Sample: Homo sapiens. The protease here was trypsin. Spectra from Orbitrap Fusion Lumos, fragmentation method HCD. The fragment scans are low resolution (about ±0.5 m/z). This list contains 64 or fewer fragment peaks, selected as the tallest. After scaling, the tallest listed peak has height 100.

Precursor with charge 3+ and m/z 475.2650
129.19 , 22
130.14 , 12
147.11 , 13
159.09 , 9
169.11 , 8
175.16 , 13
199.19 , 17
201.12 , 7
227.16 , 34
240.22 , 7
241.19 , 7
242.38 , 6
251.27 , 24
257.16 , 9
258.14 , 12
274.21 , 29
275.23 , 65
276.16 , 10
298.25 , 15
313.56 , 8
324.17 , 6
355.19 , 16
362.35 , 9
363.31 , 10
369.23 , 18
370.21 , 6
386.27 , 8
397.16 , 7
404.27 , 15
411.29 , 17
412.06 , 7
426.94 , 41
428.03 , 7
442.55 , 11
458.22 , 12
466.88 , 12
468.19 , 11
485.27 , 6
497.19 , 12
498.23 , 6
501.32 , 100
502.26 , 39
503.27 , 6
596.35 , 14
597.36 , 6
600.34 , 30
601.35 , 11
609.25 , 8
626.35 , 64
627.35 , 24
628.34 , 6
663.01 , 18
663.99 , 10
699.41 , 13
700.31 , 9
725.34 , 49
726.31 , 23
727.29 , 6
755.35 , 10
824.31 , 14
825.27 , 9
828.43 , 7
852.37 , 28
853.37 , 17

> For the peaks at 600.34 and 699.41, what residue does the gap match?
The gap is 99.07, which matches valine (V), residue mass 99.07.

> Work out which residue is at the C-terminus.
Lysine (K).

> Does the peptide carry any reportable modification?
The answer is no.

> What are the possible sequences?
VPEAAQEVVPEKK
Chance of being right: 99%
Alternative assignments: none

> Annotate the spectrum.
147.11 = y1, 169.11 = a2, 251.27 = y4^2, 275.23 = y2, 298.25 = a3, 363.31 = b7^2, 369.23 = a4, 386.27 = y3-H2O, 397.16 = b4, 404.27 = y3, 442.55 = y12^3, 468.19 = b5, 501.32 = y4, 502.26 = y4 13C, 596.35 = b6, 597.36 = b6 13C, 600.34 = y5, 601.35 = y5 13C, 663.01 = y12^2, 699.41 = y6, 725.34 = b7, 726.31 = b7 13C, 828.43 = y7

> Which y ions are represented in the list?
y1, y2, y3, y4, y5, y6, y7 and y12.